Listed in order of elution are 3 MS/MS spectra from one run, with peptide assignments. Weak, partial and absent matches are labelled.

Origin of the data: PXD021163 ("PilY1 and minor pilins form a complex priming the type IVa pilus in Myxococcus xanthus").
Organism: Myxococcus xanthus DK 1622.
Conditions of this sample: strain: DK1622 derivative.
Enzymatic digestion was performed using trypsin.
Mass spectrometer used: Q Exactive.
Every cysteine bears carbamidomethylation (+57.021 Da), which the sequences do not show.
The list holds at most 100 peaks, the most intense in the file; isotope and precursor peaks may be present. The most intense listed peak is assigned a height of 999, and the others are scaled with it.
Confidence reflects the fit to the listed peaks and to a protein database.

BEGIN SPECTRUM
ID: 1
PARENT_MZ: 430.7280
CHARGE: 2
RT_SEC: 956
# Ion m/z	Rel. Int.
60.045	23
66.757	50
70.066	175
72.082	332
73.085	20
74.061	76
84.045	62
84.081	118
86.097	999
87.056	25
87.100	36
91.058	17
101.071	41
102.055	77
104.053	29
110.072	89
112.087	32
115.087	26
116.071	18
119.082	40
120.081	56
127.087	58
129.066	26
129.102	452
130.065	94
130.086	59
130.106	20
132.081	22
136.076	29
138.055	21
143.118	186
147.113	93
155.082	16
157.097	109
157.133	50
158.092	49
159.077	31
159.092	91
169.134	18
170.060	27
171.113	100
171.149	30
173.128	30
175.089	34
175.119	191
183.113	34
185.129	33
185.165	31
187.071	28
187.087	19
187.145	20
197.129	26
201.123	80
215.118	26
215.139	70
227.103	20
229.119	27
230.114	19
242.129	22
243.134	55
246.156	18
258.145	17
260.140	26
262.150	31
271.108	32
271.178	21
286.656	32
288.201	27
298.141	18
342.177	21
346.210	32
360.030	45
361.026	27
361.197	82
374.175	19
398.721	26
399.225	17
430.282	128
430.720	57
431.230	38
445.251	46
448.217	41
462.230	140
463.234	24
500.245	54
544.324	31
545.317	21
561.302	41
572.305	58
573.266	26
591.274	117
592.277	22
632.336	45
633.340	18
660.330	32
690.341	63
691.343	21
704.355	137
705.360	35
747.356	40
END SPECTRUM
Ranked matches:
- AVELGESR - likely
- GVLETGER - unlikely
Explained peaks (top candidate): y1 (175.119), y2 (262.150), y4 (448.217), y5 (561.302), y6 (690.341), b2 (171.113), y1-NH3 (158.092), a2 (143.118), internal VELG (399.225), imm S (60.045), imm V (72.082), imm E-H2O (84.045), imm L/I (86.097), imm E (102.055), imm R-NH3 (112.087), imm V M+1 (73.085), imm L/I M+1 (87.100), y6 M+1 (691.343)

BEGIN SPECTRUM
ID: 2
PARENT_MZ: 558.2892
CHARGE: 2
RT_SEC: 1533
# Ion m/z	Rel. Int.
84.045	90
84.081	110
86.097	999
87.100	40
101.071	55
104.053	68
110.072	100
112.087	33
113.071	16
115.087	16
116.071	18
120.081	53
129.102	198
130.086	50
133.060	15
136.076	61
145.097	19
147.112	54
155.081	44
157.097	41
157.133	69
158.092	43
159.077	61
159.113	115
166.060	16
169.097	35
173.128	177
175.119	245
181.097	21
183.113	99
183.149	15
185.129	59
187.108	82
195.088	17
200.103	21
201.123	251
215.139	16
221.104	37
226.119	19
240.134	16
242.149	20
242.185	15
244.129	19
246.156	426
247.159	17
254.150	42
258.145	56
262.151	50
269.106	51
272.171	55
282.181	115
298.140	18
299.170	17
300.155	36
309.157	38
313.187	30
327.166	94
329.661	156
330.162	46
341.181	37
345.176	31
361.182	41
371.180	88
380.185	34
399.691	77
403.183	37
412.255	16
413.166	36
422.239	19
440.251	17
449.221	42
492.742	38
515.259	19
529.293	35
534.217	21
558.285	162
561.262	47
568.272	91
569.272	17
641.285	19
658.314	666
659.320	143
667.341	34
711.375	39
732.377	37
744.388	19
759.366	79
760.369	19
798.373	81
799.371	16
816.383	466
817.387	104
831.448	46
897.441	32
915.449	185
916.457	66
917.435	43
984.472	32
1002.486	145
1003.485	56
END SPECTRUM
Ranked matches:
- LSVDDLPSNR - likely
Explained peaks: y1 (175.119), y7 (816.383), y8 (915.449), y9 (1002.486), b2 (201.123), y1-NH3 (158.092), y7-H2O (798.373), y7-H2O^2+ (399.691), y8-H2O (897.441), y8-H2O^2+ (449.221), y9-H2O (984.472), y9-H2O^2+ (492.742), b2-H2O (183.113), b3-H2O (282.181), a2 (173.128), precursor^2+ (558.285), internal SV-CO (159.113), internal SV-H2O (169.097), internal SV (187.108), imm L/I (86.097), imm R-NH3 (112.087), imm L/I M+1 (87.100), y7-H2O M+1 (799.371), y7 M+1 (817.387), y8 M+1 (916.457), y9 M+1 (1003.485)

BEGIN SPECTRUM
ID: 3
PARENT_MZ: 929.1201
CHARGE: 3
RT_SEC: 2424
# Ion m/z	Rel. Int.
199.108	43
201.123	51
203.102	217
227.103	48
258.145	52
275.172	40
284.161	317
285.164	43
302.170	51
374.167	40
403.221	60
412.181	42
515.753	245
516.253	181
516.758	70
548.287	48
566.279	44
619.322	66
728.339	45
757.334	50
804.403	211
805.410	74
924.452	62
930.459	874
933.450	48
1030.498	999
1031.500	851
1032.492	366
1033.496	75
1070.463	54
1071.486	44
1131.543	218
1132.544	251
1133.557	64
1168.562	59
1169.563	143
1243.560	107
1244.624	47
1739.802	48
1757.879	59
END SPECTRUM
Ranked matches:
- TTVTEQGGSHAVTGTNLTPEGQACIQK - possible
- TTVTDQGASHAVTGTNLTPEGQACIQK - possible
Explained peaks (top candidate): y2 (275.172), y4 (548.287), y5 (619.322), y7 (804.403), y8 (933.450), y9 (1030.498), y9^2+ (515.753), y10 (1131.543), y10^2+ (566.279), y11 (1244.624), b2 (203.102), b3 (302.170), b4 (403.221), b12 (1168.562), y2-NH3 (258.145), b3-H2O (284.161), b8-NH3 (757.334), internal TP (199.108), internal TV (201.123), internal PE (227.103), internal TGTN (374.167), internal PEGQ (412.181), b3-H2O M+1 (285.164), y9^2+ M+1 (516.253), y9^2+ M+2 (516.758), y7 M+1 (805.410), y9 M+1 (1031.500), y10 M+1 (1132.544), y10 M+2 (1133.557)